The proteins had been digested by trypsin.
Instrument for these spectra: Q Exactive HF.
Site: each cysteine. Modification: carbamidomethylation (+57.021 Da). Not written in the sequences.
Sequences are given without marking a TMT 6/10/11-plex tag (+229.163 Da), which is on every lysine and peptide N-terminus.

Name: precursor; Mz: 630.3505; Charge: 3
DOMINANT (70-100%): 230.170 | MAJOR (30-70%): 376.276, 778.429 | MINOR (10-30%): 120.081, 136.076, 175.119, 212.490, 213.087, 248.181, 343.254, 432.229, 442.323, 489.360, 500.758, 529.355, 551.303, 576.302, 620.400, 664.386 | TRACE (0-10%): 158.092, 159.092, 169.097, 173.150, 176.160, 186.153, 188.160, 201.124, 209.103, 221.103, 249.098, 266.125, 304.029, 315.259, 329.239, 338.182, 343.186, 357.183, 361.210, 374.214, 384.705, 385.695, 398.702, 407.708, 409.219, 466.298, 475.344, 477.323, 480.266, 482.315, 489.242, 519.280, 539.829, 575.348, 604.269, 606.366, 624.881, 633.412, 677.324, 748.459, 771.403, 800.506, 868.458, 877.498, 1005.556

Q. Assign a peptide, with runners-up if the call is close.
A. MASGHTFQPDLVK
Chance of being right: 99%
Lower-ranked matches: none in contention

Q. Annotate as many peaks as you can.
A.
y1	376.276
y2	475.344
y5	800.506
b1	361.210
b3	519.280
b4	576.302
b5++	357.183
b6++	407.708
b6-H2O++	398.702
imm F	120.081
cleaved tag	230.170

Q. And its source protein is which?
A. Acetoacetyl-CoA synthetase (Aacs, Q9D2R0), residues 589 to 601.

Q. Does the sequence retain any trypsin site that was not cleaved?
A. Zero.